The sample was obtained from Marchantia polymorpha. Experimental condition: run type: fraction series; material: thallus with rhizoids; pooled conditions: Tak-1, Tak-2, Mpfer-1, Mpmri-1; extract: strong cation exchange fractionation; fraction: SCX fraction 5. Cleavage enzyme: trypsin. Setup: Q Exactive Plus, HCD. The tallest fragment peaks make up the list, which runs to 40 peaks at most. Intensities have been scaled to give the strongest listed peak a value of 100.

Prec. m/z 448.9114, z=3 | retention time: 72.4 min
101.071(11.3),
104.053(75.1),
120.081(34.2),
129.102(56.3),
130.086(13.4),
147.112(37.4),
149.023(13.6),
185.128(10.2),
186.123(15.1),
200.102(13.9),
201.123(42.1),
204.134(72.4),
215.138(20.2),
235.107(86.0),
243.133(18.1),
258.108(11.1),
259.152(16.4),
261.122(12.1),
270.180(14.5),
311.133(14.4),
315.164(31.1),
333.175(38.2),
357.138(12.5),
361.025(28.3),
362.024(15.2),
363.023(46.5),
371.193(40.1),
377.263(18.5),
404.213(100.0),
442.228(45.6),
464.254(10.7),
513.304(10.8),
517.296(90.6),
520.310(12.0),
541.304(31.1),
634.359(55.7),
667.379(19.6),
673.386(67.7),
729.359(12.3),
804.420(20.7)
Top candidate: LEQAVMGVIAEGK (near certain)
Formula: C58H101N15O19S
Monoisotopic mass: 1343.7119 Da
Matched intensity: 64%
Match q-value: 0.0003
From protein: Isopropylmalate dehydrogenase-like domain-containing protein (AXG93_1913s1520, A0A176WIK8)
Location: 353-365
Species: Marchantia polymorpha
Peak assignments: Q immonium = 101.07, M immonium = 104.05, y1-H2O = 129.10, y1-NH3 = 130.09, y1 = 147.11, internal-IA = 185.13, y2-H2O = 186.12, internal-QA = 200.10, y2 = 204.13, a2 = 215.14, b2 = 243.13, internal-EQ = 258.11, y5^2+ = 259.15, internal-GVI = 270.18, y3-H2O = 315.16, y3 = 333.18, b3 = 371.19, y4 = 404.21, b4 = 442.23, y5 = 517.30, y7 = 673.39, b7 = 729.36, y8 = 804.42